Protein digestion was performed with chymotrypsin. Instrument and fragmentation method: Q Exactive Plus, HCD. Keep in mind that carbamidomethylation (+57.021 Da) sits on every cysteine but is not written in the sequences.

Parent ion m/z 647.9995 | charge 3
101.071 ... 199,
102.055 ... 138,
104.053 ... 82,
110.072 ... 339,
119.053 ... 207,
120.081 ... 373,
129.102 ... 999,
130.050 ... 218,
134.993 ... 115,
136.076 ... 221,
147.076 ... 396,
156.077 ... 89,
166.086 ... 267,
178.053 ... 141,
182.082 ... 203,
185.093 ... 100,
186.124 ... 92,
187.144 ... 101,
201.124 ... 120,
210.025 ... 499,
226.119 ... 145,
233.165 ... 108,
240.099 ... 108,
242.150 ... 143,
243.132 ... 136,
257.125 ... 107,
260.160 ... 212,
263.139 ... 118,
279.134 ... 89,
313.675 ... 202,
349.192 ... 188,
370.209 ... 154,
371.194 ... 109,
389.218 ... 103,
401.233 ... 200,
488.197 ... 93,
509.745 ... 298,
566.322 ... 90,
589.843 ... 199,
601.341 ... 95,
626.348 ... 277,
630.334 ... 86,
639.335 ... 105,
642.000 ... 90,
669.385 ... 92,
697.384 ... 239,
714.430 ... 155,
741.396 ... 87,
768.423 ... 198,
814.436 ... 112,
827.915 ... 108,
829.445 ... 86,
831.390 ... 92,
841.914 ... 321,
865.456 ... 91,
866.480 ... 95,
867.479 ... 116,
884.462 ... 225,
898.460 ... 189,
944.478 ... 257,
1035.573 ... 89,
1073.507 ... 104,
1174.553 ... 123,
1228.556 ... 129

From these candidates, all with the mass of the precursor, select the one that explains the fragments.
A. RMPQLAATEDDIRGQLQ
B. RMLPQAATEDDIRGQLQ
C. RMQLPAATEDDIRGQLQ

B
A count of matched b and y ions gives 17 for A, 19 for B and 17 for C.

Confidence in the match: 0.99
Explained peaks: 147.076 is y1+, 260.160 is y2+, 601.341 is y5+, 714.430 is y6+, 829.445 is y7+, 944.478 is y8+, 1073.507 is y9+, 1174.553 is y10+, 827.915 is y15++, 401.233 is b3+, 201.124 is b3++, 626.348 is b5+, 313.675 is b5++, 697.384 is b6+, 349.192 is b6++, 768.423 is b7+, 1228.556 is b11+, 841.914 is b15++, 898.460 is b16++, 130.050 is y1-NH3+, 242.150 is y2-H2O+, 243.132 is y2-NH3+, 370.209 is y3-H2O+, 371.194 is y3-NH3+, 669.385 is a6+, 642.000 is parent-H2O+++, 101.071 is imm. Q, 102.055 is imm. E, 104.053 is imm. M